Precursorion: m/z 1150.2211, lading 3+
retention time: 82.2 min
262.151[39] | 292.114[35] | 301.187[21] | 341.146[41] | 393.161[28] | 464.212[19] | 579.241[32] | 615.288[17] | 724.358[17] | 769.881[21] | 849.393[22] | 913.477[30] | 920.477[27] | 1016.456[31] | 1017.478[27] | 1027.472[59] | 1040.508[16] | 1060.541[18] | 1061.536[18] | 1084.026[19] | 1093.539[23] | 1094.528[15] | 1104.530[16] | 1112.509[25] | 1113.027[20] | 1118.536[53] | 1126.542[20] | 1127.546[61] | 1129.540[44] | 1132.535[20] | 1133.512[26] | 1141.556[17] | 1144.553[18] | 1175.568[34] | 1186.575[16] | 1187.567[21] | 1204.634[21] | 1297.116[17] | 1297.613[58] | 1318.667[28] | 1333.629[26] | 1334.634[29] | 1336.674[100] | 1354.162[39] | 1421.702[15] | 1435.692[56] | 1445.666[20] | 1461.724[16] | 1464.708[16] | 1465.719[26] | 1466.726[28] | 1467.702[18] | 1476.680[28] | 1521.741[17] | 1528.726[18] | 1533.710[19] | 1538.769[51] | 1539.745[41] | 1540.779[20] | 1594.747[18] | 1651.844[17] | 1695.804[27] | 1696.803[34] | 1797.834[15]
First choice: AVTDGDRVVFDWDGYTIGYNGNLFETNKGPK
Match probability: 90%
Modifications: none | Calculated monoisotopic mass: 3447.6371 Da | Precursor error: +1.3 ppm | Explained intensity: 27% | Source protein: peptidylprolyl isomerase (Esi_0176_0065, D8LGT5) | Observed mass: 3447.641 Da
What each peak is: 301.187 y3; 769.881 y14++; 913.477 b9; 920.477 y8; 1060.541 b10; 1061.536 b10 isotope; 1126.542 y30+++; 1144.553 precursor-NH3+++; 1175.568 b11; 1204.634 y11; 1318.667 y12; 1464.708 y13-NH3; 1465.719 y13-NH3 isotope; 1466.726 y13-NH3 2nd isotope; 1476.680 b13; 1521.741 y14-NH3; 1533.710 b14; 1538.769 y14; 1594.747 b29-NH3++; 1651.844 y15; 1797.834 b16

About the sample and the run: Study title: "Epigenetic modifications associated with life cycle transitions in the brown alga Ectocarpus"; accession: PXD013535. This sample is of Ectocarpus siliculosus origin. The sample: strain: Ec32; material: histones from isolated nuclei; extract: acid-extracted histones, SDS-PAGE gel band, protease digest. Protein cleavage by trypsin. Spectra were acquired by HCD fragmentation; the instrument was Q Exactive HF-X.